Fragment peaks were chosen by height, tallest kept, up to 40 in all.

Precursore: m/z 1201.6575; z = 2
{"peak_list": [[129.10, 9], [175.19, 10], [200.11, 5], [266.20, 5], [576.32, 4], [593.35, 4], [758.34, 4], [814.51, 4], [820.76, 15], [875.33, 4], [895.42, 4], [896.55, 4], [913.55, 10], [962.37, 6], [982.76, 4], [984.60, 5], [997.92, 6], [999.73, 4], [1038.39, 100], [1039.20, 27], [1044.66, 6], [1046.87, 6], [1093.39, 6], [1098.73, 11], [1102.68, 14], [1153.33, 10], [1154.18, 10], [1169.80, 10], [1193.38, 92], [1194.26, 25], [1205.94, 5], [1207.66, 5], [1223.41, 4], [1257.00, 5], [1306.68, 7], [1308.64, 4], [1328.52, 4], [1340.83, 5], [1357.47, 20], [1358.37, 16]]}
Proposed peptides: {"QAKPPAPAAISESVAAPAALLSADR": 0.90}
Elemental formula: C105H176N30O34
Monoisotopic mass: 2401.2965 Da
Mass error: +1.6 ppm
Share of listed intensity explained: 29%
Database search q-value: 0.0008
Protein match: Anillin (Anln, Q8K298)
Species: Mus musculus
Measured neutral mass: 2401.300 Da
Stretches of unproven order: Q1-A2, P4-A6, P7-A15, P17-D24
Fragment matches: 175.19: y1, 913.55: y9, 984.60: y10, 1038.39: y22²⁺, 200.11: b2, 593.35: b6, 895.42: y9-H2O, 576.32: b6-NH3, 814.51: b9-H2O

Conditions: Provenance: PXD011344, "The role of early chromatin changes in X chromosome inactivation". This sample is of Mus musculus origin. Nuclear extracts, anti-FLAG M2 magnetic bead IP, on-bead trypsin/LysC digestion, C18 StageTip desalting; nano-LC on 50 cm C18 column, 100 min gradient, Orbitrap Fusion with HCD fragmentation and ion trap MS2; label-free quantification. Enzyme used for proteolysis: trypsin. Peptides were fragmented with HCD and the spectra were recorded on Orbitrap Fusion. Expect fragment mass errors of up to 0.5 m/z.